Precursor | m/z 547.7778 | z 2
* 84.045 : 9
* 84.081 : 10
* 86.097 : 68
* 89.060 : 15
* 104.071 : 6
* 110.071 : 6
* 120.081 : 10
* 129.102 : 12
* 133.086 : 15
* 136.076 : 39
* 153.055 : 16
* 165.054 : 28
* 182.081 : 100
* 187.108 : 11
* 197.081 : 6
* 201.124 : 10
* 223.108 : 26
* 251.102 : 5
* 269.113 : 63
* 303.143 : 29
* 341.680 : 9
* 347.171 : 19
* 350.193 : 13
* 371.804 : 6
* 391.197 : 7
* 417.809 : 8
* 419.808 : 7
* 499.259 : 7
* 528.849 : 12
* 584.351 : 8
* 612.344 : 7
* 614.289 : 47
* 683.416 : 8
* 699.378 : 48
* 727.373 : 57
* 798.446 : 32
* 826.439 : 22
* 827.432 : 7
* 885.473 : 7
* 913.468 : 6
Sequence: DIRDNIVSY - 98%
Chemical formula: C47H75N13O17 | Precursor mass error: +0.6 ppm | Observed mass: 1093.541 Da
Fragment assignments: 86.097 L/I immonium | 136.076 Y immonium | 182.081 y1 | 187.108 VS internal | 201.124 a2 | 251.102 y2-18 | 269.113 y2 | 499.259 IRDN internal | 614.289 b5 | 699.378 a6 | 727.373 b6 | 798.446 a7 | 826.439 b7 | 885.473 a8 | 913.468 b8

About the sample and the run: Sample from Homo sapiens. Conditions of this sample: material: kidney tumour tissue; clinical group: renal cell carcinoma; extract: HLA class I immunopeptides (W6/32 immunoprecipitation); fraction: 2. Keep in mind that nobody digested this sample with a protease before measuring it. Data acquired on Q Exactive HF.